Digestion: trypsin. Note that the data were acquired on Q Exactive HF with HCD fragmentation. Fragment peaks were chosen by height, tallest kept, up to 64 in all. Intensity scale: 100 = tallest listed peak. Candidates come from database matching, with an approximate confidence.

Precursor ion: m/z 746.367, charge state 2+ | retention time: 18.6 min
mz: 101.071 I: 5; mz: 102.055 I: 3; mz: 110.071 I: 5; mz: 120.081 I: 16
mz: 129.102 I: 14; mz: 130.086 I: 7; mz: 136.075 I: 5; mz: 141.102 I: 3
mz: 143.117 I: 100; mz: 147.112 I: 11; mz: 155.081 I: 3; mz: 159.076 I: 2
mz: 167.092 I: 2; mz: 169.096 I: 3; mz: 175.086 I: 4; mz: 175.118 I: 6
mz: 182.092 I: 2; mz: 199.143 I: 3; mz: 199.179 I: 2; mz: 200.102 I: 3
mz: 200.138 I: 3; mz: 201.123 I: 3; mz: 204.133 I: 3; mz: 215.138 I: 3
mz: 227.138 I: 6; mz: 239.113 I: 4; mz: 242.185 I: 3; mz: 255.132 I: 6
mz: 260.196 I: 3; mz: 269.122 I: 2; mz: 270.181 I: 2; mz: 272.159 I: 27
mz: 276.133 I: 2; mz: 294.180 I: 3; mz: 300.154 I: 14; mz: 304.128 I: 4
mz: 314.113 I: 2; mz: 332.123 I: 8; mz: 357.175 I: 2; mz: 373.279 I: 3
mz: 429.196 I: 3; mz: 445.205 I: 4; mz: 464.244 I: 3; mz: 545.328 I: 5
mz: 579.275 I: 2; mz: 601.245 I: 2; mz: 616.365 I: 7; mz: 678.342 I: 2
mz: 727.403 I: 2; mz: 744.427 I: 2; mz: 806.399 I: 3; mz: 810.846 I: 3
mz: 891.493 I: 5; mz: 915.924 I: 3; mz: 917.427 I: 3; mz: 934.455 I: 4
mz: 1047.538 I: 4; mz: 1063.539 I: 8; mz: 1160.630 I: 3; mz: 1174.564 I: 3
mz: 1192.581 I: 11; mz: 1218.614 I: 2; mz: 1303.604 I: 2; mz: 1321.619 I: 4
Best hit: [Carbamidomethyl]-LEEGDFQAGDLIK 0.85
Molecular formula: C65H102N16O24 | Theoretical neutral mass: 1490.7253 Da | Share of listed intensity explained: 68% | Backbone bonds with an ion: 10 of 12 | Order taken from the database: G4-D5, G9-D10
Peak identities:
m/z 101.071: imm Q
m/z 102.055: imm E
m/z 120.081: imm F
m/z 129.102: y1-H2O
m/z 130.086: y1-NH3
m/z 143.117: a1
m/z 147.112: y1
m/z 200.102: int. QA
m/z 242.185: y2-H2O
m/z 260.196: y2
m/z 272.159: a2
m/z 276.133: int. FQ
m/z 300.154: b2
m/z 357.175: int. AGDL
m/z 373.279: y3
m/z 429.196: b3
m/z 545.328: y5
m/z 601.245: b5
m/z 616.365: y6
m/z 727.403: y7-NH3
m/z 744.427: y7
m/z 891.493: y8
m/z 1063.539: y10
m/z 1174.564: y11-H2O
m/z 1192.581: y11
m/z 1303.604: y12-H2O
m/z 1321.619: y12